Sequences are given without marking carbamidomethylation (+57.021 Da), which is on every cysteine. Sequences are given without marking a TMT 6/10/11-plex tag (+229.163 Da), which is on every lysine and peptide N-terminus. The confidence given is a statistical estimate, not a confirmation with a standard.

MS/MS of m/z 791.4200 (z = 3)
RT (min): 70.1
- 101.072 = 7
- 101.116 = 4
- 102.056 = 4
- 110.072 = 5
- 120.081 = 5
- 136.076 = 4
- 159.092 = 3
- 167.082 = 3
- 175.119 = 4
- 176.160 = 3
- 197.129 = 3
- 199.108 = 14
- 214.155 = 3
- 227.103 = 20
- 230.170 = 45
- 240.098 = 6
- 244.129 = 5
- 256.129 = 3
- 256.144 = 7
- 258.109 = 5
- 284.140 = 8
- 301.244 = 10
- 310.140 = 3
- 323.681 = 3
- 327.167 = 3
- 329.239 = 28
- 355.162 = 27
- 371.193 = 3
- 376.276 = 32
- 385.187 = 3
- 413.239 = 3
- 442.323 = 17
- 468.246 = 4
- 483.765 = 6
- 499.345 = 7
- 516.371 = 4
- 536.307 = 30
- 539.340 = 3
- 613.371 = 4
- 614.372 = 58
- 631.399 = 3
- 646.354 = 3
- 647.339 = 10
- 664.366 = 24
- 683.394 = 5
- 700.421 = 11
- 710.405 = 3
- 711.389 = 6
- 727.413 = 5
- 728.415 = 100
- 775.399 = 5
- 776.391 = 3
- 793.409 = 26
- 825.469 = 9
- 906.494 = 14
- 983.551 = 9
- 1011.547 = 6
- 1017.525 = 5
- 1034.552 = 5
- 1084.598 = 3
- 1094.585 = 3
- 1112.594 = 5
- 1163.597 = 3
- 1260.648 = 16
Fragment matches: immonium Q (101.072) | immonium E (102.056) | immonium W (159.092) | TP internal (199.108) | PE internal (227.103) | tag ion (230.170) | EQ-H2O internal (240.098) | PW-CO internal (256.144) | EQ internal (258.109) | PW internal (284.140) | a1 (301.244) | b1 (329.239) | PEQ internal (355.162) | EQL internal (371.193) | y1 (376.276) | PWT internal (385.187) | b2 (442.323) | PEQL internal (468.246) | b3 (499.345) | y2 (536.307) | b4 (614.372) | y3-H2O (646.354) | y3-NH3 (647.339) | y3 (664.366) | a5 (700.421) | b5-H2O (710.405) | b5-NH3 (711.389) | b5 (728.415) | y4-H2O (775.399) | y4 (793.409) | b6 (825.469) | y5 (906.494) | a7 (983.551) | b7 (1011.547) | y6-NH3 (1017.525) | y6 (1034.552) | a8 (1084.598) | b8-H2O (1094.585) | b8 (1112.594) | y7 (1163.597) | y8 (1260.648)
Peptide call: VIGDNPWTPEQLEQCK (very strong)
Mods: only the fixed ones; Monoisotopic mass: 2371.2248 Da; Precursor mass error: +5.6 ppm; Observed mass: 2371.238 Da; Stretches of unproven order: none

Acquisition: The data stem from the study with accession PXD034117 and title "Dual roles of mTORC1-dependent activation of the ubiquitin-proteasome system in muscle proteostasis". Sample from Mus musculus. Sample conditions: material: skeletal muscle. Digestion: trypsin. Instrument used: Q Exactive HF.